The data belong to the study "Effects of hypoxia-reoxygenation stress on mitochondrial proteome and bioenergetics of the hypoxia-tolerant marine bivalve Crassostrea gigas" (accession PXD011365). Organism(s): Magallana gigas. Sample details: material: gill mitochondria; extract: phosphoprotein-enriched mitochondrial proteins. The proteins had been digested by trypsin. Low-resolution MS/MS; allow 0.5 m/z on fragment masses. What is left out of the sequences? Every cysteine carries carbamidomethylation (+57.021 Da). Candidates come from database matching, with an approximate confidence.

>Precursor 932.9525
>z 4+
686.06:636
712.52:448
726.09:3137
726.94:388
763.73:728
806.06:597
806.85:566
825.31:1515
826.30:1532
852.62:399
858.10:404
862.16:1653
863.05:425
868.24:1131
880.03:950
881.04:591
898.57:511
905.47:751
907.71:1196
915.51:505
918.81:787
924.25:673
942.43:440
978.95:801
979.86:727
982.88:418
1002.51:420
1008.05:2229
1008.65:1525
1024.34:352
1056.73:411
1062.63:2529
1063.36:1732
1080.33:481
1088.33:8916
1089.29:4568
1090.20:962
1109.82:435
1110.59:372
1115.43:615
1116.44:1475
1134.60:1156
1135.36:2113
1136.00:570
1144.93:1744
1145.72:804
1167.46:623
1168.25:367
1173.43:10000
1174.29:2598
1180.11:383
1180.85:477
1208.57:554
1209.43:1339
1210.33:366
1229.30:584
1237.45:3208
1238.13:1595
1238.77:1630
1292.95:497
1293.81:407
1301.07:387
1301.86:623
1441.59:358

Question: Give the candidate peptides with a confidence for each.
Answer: LVDGCYSFWQGGALPLIHMVLAQEHNDNLSSEK
P(correct): 99%

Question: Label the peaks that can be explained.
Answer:
* 1088.33 = y19++
* 726.09 = y19+++
* 1144.93 = y20++
* 1208.57 = y22++
* 1237.45 = y23++
* 825.31 = y23+++
* 978.95 = y26+++
* 1134.60 = y30+++
* 942.43 = b8
* 1441.59 = b13
* 1008.05 = b18++ or y27+++

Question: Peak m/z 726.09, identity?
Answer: Peak m/z 726.09 -> y19+++: the last 19 residues (PLIHMVLAQEHNDNLSSEK), charge 3+.

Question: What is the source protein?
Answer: Protein farnesyltransferase subunit beta (CGI_10005852, K1QG68), residues 319 to 351; the same sequence is also encoded elsewhere (other genes: 1).

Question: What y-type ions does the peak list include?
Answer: y19, y20, y22, y23, y26 and y30.